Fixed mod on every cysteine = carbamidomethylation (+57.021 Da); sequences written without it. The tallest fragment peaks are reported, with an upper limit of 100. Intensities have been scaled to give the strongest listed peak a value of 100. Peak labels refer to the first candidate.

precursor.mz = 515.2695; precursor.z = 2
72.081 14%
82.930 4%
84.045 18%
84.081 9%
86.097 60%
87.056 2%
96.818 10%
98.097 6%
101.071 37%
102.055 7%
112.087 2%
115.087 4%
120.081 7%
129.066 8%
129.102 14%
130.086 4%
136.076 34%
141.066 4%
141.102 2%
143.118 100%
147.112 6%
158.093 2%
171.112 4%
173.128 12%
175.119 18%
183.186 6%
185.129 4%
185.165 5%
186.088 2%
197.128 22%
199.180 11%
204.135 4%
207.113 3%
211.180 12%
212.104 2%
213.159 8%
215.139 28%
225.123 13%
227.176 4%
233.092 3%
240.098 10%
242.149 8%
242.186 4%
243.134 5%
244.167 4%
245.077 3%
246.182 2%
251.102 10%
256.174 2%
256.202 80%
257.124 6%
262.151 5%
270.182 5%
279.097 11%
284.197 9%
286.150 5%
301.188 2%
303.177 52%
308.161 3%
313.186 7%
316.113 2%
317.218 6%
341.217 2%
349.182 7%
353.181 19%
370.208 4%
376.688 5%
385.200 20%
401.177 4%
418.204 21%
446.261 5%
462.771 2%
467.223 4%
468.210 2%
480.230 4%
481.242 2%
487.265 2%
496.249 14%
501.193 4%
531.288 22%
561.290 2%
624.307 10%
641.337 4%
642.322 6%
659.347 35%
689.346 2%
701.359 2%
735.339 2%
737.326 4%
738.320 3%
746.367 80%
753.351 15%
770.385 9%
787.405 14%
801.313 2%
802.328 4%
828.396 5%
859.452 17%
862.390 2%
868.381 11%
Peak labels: 175.119 is y1 +R; 303.177 is y2 +Q; 418.204 is y3 +D; 531.288 is y4 +L; 659.347 is y5 +Q; 787.405 is y6 +Q; 243.134 is b2 +EL; 158.093 is y1-NH3; 286.150 is y2-NH3; 401.177 is y3-NH3; 641.337 is y5-H2O; 642.322 is y5-NH3; 770.385 is y6-NH3; 385.200 is y6-H2O^2; 225.123 is b2-H2O; 353.181 is b3-H2O; 481.242 is b4-H2O; 102.055 is a1; 215.139 is a2; 370.208 is internal-LQQ; 84.045 is immonium E-H2O; 86.097 is immonium L/I; 101.071 is immonium Q; 112.087 is immonium R-NH3
Match: ELQQLDQR - very high, 99%
Modified residues: none; Molecular formula: C42H72N14O16; Monoisotopic mass: 1028.5251 Da; Intensity explained: 36%; Bond coverage: 6 of 7; Observed mass: 1028.524 Da
Likely co-fragmented peptide: YDEQFSSR/2 at m/z 516.23, with 262.151 is y2; 279.097 is b2; 349.182 is y3; 496.249 is y4; 624.307 is y5; 753.351 is y6; 868.381 is y7

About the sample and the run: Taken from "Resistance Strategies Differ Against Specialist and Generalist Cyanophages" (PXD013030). Conditions of this sample: organism: Synechococcus; treatment: uninfected. Protein cleavage by trypsin. Acquired on Q Exactive with HCD.